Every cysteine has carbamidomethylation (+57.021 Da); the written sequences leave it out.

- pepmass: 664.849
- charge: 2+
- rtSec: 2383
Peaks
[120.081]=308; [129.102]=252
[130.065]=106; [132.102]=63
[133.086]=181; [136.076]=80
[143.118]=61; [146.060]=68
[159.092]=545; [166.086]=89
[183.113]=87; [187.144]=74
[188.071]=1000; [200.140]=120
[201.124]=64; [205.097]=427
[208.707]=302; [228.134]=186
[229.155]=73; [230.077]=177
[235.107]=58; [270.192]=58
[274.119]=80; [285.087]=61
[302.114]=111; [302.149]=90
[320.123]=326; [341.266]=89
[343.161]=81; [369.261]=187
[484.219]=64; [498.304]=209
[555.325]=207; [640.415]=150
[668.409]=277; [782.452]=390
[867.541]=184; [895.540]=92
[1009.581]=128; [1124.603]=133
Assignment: RIVEGLNLNDW
Probability correct: 0.99
Bonds covered: 9 of 10 | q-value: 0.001
Assigned peaks: 205.10 y1+ | 320.12 y2+ | 270.19 b2+ | 369.26 b3+ | 498.30 b4+ | 555.33 b5+ | 668.41 b6+ | 782.45 b7+ | 895.54 b8+ | 1009.58 b9+ | 1124.60 b10+ | 302.11 y2-H2O+ | 341.27 a3+ | 640.42 a6+ | 867.54 a8+ | 200.14 int. LN-CO | 228.13 int. LN | 230.08 int. ND | 343.16 int. LND | 159.09 immonium W

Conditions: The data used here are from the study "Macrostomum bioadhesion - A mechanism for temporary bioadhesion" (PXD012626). The sample was obtained from Macrostomum lignano. The protein sample was treated with chymotrypsin for digestion. These are HCD spectra acquired on Q Exactive.